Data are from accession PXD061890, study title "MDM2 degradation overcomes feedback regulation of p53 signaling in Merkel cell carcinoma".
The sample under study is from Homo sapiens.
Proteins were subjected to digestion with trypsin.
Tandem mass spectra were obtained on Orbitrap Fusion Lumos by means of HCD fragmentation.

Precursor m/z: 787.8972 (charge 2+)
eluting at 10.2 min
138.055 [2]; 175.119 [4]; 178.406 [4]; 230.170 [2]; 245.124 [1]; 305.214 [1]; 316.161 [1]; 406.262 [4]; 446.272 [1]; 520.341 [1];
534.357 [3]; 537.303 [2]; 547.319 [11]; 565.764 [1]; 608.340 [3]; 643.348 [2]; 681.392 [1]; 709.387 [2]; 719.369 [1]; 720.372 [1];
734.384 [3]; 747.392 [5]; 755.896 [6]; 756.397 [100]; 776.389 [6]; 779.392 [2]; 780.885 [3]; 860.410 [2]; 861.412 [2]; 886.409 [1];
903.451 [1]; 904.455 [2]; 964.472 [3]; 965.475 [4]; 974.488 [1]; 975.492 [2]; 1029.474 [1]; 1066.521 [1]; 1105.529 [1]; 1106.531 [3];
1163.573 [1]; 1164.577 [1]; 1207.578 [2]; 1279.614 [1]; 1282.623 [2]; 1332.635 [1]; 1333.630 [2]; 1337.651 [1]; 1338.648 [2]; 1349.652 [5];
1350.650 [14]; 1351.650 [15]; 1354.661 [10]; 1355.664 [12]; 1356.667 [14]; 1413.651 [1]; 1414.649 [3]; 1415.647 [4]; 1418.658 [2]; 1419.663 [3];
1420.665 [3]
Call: [TMTpro]-TMATM[Oxidation]GDTLASR (90%)
PTMs: a TMTpro tag on the N-terminus and oxidation on M5 | Monoisotopic mass: 1573.7765 Da | Bond coverage: 8 of 11 | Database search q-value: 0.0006 | From protein: Protein transport protein Sec16A (SEC16A, O15027) | Location: 1722-1733 | Observed mass: 1573.780 Da | Residues whose order the peaks leave open: G6-D7, L9-S11
Marked peaks: y1 at 175.119; y2-17 at 245.124; cleaved tag at 305.214; y3-17 at 316.161; b1 at 406.262; y4 at 446.272; b2 at 537.303; y5 at 547.319; b3 at 608.340; a4 at 681.392; b4 at 709.387; y7 at 719.369; precursor-64^2 at 755.896; y9-64 at 903.451; b7-64 at 964.472; y10-64 at 974.488; y11-64 at 1105.529